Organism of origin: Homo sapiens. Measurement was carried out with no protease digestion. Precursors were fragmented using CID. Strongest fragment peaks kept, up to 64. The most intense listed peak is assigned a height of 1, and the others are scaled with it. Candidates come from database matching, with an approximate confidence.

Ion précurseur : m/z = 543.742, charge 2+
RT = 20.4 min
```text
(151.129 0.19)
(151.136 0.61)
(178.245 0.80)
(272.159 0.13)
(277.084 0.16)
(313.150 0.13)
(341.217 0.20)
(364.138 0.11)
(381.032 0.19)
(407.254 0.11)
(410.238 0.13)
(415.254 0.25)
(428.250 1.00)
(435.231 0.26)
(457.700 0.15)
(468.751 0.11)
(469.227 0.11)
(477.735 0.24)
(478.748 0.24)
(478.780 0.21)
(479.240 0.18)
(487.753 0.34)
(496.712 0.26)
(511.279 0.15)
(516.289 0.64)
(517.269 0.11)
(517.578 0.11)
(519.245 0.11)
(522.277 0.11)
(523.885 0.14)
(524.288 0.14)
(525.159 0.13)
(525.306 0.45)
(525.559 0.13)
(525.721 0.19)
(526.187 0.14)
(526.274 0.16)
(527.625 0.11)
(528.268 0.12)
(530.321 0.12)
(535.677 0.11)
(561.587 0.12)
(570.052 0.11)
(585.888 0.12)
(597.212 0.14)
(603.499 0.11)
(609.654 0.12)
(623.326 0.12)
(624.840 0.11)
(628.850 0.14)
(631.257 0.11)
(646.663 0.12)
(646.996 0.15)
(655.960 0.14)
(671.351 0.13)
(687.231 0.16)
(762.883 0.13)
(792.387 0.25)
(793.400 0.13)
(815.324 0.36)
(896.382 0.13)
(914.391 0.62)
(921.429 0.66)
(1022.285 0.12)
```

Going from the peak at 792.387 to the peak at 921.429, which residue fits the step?
The match is glutamate (E): gap 129.042, residue mass 129.043.

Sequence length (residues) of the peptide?
Number of residues: 9.

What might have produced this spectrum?
TAVKNDYEM[Oxidation] (confidence 0.99)

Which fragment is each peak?
- y5, 687.231
- y6 +K, 815.324
- y7 +V, 914.391
- y7(2+), 457.700
- b3 +TAV, 272.159
- b7, 792.387
- b8 +E, 921.429
- y2-H2O, 277.084
- y7-H2O, 896.382

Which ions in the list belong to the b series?
b3, b7 and b8.

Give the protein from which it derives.
Replication protein A 70 kDa DNA-binding subunit (RPA1, P27694), residues 270 to 278.

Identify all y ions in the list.
y5, y6 and y7.

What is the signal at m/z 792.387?
For m/z 792.387, the assignment is b7: the first 7 residues (TAVKNDY), charge 1+.